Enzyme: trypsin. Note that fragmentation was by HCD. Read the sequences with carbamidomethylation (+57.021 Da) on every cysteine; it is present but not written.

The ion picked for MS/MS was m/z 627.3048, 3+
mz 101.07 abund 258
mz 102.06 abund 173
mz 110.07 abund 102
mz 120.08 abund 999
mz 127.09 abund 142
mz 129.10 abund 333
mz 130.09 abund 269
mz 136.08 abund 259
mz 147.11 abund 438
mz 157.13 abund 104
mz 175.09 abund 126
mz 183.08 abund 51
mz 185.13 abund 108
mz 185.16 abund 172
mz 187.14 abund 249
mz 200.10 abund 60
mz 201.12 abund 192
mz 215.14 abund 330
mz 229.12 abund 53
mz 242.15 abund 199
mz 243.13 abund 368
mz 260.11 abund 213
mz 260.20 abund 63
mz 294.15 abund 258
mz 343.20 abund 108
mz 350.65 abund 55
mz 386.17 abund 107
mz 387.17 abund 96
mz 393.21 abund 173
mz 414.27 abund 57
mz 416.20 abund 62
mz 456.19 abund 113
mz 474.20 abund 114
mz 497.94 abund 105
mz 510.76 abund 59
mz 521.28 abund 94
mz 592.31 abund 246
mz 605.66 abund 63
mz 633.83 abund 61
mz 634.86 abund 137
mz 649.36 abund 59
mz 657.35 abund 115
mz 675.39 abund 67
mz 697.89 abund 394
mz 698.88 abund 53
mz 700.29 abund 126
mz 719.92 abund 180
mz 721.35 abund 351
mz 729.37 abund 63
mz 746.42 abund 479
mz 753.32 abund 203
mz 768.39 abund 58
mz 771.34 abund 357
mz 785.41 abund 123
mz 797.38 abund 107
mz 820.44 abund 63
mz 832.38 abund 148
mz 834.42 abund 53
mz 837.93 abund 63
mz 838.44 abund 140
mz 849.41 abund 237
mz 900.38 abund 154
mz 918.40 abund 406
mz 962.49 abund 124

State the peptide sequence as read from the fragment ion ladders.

Charge 3+ and m/z 627.3048 put the neutral mass of the precursor at 1878.893 Da.

y series | from C-terminus | start H2O + H+ (19.018):
y1 147.11: +128.09 = K
y2 294.15: +147.04 = M(+15.99)
y3 393.21: +99.06 = V
y4 521.28: +128.07 = Q
y5 592.31: +71.03 = A
y6 721.35: +129.04 = E
y7 849.41: +128.06 = Q
y8 962.49: +113.08 = L/I
Final y -> MH+: 917.41 = unidentified residues

b ladder, starting at 1.007 for a proton, read from the N-terminus:
b 387.17: +386.16 = unidentified residues
b 474.20: +87.03 = S
b 700.29: +226.09 = a gap (could be E + P, in either order)
b 771.34: +71.05 = A
b 918.40: +147.06 = F

Reading, N- to C-terminus: {386.16}S{226.09}AFLQEAQVM[Oxidation]K (unresolved stretches are given as masses). Read L as L or I.

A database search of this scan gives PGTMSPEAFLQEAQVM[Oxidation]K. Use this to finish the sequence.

386.16 = PGTM (calculated 386.162)
226.09 = PE (calculated 226.095)
Peptide mass: 1878.886 Da (calculated).

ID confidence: almost certain, 99%
Peak assignments: 147.11 = y1; 294.15 = y2; 393.21 = y3; 521.28 = y4; 592.31 = y5; 721.35 = y6; 849.41 = y7; 962.49 = y8; 387.17 = b4; 474.20 = b5; 700.29 = b7; 771.34 = b8; 918.40 = b9; 129.10 = y1-H2O; 130.09 = y1-NH3; 785.41 = y7-CH4SO; 832.38 = y7-NH3; 416.20 = y7-H2O++; 456.19 = b5-H2O; 753.32 = b8-H2O; 900.38 = b9-H2O; 127.09 = a2; 200.10 = internal-AQ; 242.15 = internal-LQ; 101.07 = imm Q; 102.06 = imm E; 120.08 = imm F